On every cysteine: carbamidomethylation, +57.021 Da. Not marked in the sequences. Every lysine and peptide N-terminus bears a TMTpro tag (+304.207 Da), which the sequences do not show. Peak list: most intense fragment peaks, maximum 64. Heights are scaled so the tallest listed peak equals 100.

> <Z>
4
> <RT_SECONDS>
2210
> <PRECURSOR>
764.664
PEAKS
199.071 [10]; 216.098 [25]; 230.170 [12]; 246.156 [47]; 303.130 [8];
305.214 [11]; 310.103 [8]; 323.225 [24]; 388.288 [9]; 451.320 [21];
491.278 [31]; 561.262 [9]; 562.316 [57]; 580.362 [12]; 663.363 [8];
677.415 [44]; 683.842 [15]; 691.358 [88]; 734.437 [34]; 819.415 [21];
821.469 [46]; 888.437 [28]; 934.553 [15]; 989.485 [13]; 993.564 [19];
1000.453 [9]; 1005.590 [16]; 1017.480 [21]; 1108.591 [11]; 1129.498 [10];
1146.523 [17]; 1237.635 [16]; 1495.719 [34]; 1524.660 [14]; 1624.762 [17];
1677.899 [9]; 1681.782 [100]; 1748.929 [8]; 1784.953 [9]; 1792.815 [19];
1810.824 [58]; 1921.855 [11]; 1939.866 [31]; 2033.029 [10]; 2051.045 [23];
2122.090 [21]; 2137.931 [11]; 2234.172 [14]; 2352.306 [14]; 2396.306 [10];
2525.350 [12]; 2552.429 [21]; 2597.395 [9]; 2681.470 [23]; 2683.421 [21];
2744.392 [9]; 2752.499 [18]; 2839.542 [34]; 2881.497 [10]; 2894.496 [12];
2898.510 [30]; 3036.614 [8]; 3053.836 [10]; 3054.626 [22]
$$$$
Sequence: TNSAETVESEKHEALSGPEK
Conf.: good
PTMs: only the fixed ones
Elemental formula: C112[13C]21H218N28[15N]6O46
Theoretical neutral mass: 3054.6291 Da
Intensity explained: 19%
Cleavages seen: 8 of 19
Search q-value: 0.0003
Protein match: Ubiquitin carboxyl-terminal hydrolase MINDY-1 (Mindy1, Q5BJQ2)
Position in protein: 14-33
Taxon: Rattus norvegicus
Stretches of unproven order: T1-K11, H12-E13
Ions assigned:
- cleaved tag, 305.214
- y1, 451.320
- y2, 580.362
- y3, 677.415
- y4, 734.437
- y5, 821.469
- y6, 934.553
- y7, 1005.590
- b11, 1784.953
- b13-H2O, 2033.029
- b13, 2051.045
- b14, 2122.090

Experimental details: The biological material was derived from Rattus norvegicus. Recorded for this sample: material: hippocampus; time: young adult (8 weeks old at start); tmt mix: ethanol gavage and water gavage rats; fraction: 17. Digested with trypsin. The experiment used Q Exactive HF as its mass spectrometer.